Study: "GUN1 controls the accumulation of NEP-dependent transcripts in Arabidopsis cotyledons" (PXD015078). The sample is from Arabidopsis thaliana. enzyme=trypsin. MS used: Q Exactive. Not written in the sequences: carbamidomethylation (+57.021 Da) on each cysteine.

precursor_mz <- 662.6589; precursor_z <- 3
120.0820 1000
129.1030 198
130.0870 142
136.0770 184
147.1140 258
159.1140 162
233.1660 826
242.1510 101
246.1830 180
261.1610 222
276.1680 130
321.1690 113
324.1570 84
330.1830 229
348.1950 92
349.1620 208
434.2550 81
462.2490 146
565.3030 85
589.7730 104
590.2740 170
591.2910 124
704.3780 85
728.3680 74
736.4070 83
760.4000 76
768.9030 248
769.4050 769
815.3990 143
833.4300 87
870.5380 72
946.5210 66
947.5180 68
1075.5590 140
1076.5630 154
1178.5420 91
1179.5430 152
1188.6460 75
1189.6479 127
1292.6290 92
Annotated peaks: {"y1": 147.1140, "y2": 246.1830, "y5": 565.3030, "y6": 728.3680, "b2": 242.1510, "b7": 815.3990, "y1-H2O": 129.1030, "y1-NH3": 130.0870, "int PPE": 324.1570, "Imm-F": 120.0820, "Imm-Y": 136.0770}
ID: LQYSPPELNESYGFDVK (0.90)
PTMs: none; Chemical formula: C91H132N20O30; Explained intensity: 33%; Bond coverage: 6 of 16; Neutral mass: 1984.955 Da; Peptide ends: one end was not made by the enzyme